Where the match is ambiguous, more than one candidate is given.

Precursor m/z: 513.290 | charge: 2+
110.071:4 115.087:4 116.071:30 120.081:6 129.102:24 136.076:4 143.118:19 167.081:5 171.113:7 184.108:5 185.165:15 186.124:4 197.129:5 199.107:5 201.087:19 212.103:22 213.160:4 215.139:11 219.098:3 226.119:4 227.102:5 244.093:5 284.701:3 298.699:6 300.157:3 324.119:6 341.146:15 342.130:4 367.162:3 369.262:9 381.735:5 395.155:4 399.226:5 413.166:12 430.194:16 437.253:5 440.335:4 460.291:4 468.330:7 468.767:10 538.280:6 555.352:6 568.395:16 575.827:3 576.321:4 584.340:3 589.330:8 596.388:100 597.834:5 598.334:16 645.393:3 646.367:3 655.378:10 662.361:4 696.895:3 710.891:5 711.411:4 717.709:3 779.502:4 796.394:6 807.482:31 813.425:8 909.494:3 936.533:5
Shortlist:
1) VIRVQPNEA, secure
Modifications: none | Molecular formula: C44H76N14O14 | Intensity explained: 55% | Cleavages seen: 6 of 8 | From protein: Glucose-6-phosphate 1-dehydrogenase (G6PD, P11413) | Protein's organism: Homo sapiens | Order not shown by the fragments: V1-I2, P6-N7
What each peak is: 184.108 is internal PN-CO, 185.165 is a2, 201.087 is y2-H2O, 212.103 is internal PN, 213.160 is b2, 219.098 is y2, 226.119 is internal QP, 244.093 is internal NE, 298.699 is b5^2, 341.146 is internal PNE, 369.262 is b3, 413.166 is y4-NH3, 430.194 is y4, 440.335 is a4, 468.330 is b4, 468.767 is b8^2, 568.395 is a5, 596.388 is b5, 796.394 is y7-NH3, 807.482 is b7, 813.425 is y7, 936.533 is b8

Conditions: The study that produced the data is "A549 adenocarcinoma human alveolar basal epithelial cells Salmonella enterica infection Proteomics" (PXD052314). Species listed for the study: Escherichia coli and Homo sapiens. The sample: strain: A549; material: cells. A protease was not used on the sample before the peptides were measured. How were the spectra acquired? On Orbitrap Exploris 480, using HCD.